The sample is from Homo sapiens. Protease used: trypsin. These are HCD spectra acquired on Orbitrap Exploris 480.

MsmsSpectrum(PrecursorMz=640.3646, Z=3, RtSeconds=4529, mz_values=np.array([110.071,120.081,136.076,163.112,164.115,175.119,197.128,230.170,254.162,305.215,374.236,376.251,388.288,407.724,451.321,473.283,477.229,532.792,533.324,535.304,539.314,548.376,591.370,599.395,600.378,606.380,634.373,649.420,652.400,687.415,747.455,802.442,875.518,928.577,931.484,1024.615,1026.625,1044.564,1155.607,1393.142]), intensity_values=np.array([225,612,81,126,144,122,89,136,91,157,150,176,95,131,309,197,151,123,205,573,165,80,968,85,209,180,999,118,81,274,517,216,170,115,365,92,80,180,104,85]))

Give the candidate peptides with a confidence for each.
[TMTpro]-TEVIQLEDTLAQVR (prob. 99%)

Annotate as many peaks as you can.
175.119 = y1; 473.283 = y4; 687.415 = y6; 802.442 = y7; 931.484 = y8; 1044.564 = y9; 535.304 = b2; 634.373 = b3; 747.455 = b4; 875.518 = b5; 1155.607 = y10-NH3; 606.380 = a3; 305.215 = tag ion